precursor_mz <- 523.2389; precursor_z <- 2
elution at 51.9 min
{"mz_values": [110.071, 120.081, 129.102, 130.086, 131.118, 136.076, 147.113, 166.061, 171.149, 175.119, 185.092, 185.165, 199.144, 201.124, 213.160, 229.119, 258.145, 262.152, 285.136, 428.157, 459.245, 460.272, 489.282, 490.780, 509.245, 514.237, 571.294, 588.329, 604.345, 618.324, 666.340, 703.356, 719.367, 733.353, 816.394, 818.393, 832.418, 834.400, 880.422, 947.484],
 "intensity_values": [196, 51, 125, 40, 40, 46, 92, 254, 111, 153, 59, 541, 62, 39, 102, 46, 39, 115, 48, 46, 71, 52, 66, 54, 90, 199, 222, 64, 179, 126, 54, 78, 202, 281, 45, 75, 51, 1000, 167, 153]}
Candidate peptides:
1. (+27.99)-HFDETVNR [good]
Modified residues: formylation on the N-terminus | Share of listed intensity explained: 29% | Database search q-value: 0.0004 | Residues the ladder does not order: T5-N7
Ions assigned: 175.12 [y1], 489.28 [y4], 618.32 [y5], 733.35 [y6], 880.42 [y7], 166.06 [b1], 428.16 [b3], 285.14 [a2], 514.24 [precursor-18^2], 110.07 [immonium H], 120.08 [immonium F]

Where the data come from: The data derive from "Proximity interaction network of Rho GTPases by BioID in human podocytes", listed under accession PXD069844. Taxonomy: Homo sapiens. Proteins were subjected to digestion with trypsin. Acquisition instrument: Orbitrap Fusion.